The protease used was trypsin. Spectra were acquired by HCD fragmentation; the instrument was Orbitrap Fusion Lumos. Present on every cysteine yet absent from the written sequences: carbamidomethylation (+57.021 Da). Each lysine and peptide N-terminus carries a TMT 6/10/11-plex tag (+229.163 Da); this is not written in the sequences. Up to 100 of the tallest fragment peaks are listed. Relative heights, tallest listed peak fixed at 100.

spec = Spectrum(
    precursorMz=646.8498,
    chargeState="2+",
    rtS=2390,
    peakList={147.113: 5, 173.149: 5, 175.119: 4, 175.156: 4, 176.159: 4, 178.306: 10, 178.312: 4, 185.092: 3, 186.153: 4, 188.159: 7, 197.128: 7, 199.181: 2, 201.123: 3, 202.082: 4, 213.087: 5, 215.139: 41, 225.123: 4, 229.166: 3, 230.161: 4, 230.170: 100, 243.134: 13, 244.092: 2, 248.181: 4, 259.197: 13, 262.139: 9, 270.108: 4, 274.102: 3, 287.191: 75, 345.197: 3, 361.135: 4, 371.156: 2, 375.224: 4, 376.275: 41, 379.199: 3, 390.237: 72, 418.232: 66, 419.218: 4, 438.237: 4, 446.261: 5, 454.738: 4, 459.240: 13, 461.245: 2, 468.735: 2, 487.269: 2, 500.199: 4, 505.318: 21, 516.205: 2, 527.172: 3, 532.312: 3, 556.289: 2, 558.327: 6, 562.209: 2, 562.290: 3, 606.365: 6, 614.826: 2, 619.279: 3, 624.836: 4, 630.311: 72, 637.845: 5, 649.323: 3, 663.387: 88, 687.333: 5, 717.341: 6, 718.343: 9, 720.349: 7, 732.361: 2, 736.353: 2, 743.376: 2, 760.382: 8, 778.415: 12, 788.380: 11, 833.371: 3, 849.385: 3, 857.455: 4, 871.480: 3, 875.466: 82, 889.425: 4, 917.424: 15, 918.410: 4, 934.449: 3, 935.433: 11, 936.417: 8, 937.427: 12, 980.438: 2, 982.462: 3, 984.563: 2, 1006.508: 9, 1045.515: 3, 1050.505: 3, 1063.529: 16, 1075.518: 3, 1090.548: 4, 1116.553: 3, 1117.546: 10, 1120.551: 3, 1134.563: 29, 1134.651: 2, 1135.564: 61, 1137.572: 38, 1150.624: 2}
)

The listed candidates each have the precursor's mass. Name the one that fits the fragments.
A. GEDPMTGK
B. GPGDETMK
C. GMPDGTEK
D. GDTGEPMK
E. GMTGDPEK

C (GMPDGTEK).

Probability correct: 99%
Ions assigned:
185.092	PD-CO internal
213.087	PD internal
230.170	tag ion
259.197	a1
270.108	PDG internal
274.102	DGT internal
287.191	b1
371.156	PDGT internal
376.275	y1
390.237	a2
418.232	b2
438.237	y6^2
500.199	PDGTE internal
505.318	y2
606.365	y3
630.311	b4
637.845	parent-H2O^2
663.387	y4
687.333	b5
760.382	a6
778.415	y5
788.380	b6
857.455	y6-H2O
875.466	y6
889.425	a7
917.424	b7
1006.508	y7